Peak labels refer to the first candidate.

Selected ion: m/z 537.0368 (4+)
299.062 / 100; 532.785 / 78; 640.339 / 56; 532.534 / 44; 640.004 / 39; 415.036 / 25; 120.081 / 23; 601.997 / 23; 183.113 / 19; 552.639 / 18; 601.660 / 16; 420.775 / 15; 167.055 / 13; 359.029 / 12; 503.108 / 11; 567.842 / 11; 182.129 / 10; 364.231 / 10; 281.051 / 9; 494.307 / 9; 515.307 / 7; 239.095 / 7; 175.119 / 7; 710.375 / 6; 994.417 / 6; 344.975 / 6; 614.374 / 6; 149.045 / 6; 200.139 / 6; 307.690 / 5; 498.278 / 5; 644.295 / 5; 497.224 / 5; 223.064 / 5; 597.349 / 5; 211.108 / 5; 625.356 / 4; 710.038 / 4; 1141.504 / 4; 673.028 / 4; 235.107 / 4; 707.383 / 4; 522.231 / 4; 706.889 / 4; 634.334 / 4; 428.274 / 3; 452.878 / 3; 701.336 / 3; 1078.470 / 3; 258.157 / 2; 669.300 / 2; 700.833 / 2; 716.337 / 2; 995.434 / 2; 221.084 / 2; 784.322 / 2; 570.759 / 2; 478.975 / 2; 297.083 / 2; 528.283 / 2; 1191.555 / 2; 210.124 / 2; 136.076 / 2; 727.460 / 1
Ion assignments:
175.119: y1+
428.274: y3+
515.307: y4+
258.157: y4++
614.374: y5+
307.690: y5++
727.460: y6+
364.231: y6++
420.775: y7++
494.307: y8++
567.842: y9++
625.356: y10++
706.889: y11++
552.639: y13+++
601.660: y14+++
640.004: y15+++
673.028: y16+++
498.278: y4-NH3+
597.349: y5-NH3+
210.124: b2-H2O+
211.108: b2-NH3+
716.337: b6-NH3+
497.224: b8-H2O++
1141.504: b9-NH3+
570.759: b9-H2O++
644.295: b10-H2O++
700.833: b11-H2O++
200.139: a2+
532.534: parent-H2O++++
532.785: parent-NH3++++
235.107: int. FS
522.231: int. SRYD
120.081: imm(F)
136.076: imm(Y)
601.997: y14+++ isotope
640.339: y15+++ isotope
701.336: b11-H2O++ isotope
Plausible peptides:
1) QVDFSRYDFFLLVSPRR (0.99)
Calculated mass: 2144.1167 Da
Backbone bonds with an ion: 14 of 16
From protein: Interferon-inducible GTPase 5 (IRGC, Q6NXR0)
Organism: Homo sapiens
Measured neutral mass: 2144.118 Da
Order not fixed by the main ion series: S5-R6, P15-R16

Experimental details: The sample was sourced from Homo sapiens. Digested with trypsin. For these spectra the fragmentation method was HCD.